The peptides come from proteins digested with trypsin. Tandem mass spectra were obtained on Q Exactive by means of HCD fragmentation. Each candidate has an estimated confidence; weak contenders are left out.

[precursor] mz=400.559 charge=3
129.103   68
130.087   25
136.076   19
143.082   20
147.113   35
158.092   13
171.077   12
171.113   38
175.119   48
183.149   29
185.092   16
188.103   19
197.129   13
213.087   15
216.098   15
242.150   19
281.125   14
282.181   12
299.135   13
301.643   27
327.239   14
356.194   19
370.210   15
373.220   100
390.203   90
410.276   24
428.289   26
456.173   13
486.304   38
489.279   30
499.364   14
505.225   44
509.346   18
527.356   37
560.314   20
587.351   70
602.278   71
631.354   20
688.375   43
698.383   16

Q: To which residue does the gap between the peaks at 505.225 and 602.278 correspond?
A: Peak-to-peak difference 97.053; matches proline (P), residue mass 97.053.

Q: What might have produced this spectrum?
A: KVVTVAPDGGEK, probability 0.99

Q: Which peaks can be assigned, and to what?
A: 129.103 y1-18, 130.087 y1-17, 147.113 y1, 301.643 y6(2+), 327.239 b3, 390.203 y4, 410.276 b4-18, 428.289 b4, 456.173 internal PDGGE, 499.364 a5, 505.225 y5, 509.346 b5-18, 527.356 b5, 602.278 y6

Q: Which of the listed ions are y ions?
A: y1, y4, y5 and y6.

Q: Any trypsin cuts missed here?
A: Cleavage did not occur after K1; the total is 1.